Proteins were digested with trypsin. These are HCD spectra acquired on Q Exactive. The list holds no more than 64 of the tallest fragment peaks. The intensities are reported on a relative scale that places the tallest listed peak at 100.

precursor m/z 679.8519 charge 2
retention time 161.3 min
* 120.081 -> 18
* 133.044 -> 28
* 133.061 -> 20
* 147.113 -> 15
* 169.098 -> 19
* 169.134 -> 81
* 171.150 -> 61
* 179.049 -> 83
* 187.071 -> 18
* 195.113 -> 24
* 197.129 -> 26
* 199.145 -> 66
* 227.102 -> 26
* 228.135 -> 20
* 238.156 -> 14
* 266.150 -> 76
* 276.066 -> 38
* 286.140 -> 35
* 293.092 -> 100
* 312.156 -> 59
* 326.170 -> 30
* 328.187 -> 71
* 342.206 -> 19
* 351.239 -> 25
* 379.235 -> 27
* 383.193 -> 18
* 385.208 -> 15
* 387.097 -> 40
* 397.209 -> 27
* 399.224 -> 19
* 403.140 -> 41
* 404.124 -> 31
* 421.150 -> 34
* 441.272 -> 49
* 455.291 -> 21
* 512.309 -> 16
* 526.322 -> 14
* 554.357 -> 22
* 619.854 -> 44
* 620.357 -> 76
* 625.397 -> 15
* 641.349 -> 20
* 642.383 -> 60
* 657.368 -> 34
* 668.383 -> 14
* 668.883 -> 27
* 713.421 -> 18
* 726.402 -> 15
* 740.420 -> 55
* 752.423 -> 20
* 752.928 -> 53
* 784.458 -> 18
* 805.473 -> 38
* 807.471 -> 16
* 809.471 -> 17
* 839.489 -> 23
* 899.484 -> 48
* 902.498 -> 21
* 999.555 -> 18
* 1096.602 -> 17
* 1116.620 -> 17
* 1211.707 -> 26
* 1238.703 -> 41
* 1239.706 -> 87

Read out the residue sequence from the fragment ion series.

Neutral mass 1357.689 Da (precursor m/z 679.8519, 2+).

From the C-terminus, the y series, with water plus one proton (19.018) as its origin:
y1 179.049: +160.031 = C(+57.02)
y2 293.092: +114.043 = N
y3 421.150: +128.058 = Q
Last y ion to whole peptide (MH+): 937.55 = an unassigned stretch

b ladder, read from the N-terminal end, beginning with a proton (1.007):
b2 199.145: +198.138 = a gap consistent with V + V
b3 328.187: +129.042 = E
b4 441.272: +113.085 = L/I
b5 554.357: +113.085 = L/I
b6 625.397: +71.040 = A
b7 740.420: +115.023 = D
b8 839.489: +99.069 = V

Between the cleavages of b 839.489 and y 421.150, by the precursor mass: 99.06 = V

Combined: (198.138 Da)ELLADVVQNC[Carbamidomethyl]. These steps give only the mass of each gap. Any L could be I.

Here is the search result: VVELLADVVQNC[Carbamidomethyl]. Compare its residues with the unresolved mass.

VV weighs 198.137, for the gap of 198.138.
Whole peptide: calculated 1357.691 Da, measured 1357.689.

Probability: 0.99
Fragment assignments: {"imm. C(cam)": 133.044, "a2": 171.150, "y1": 179.049, "b2": 199.145, "y2-17": 276.066, "int ADV": 286.140, "y2": 293.092, "b3": 328.187, "int ADVV": 385.208, "int LADV": 399.224, "y3-18": 403.140, "y3-17": 404.124, "y3": 421.150, "b4": 441.272, "int VELL": 455.291, "b5": 554.357, "b6": 625.397, "b7": 740.420, "b8": 839.489}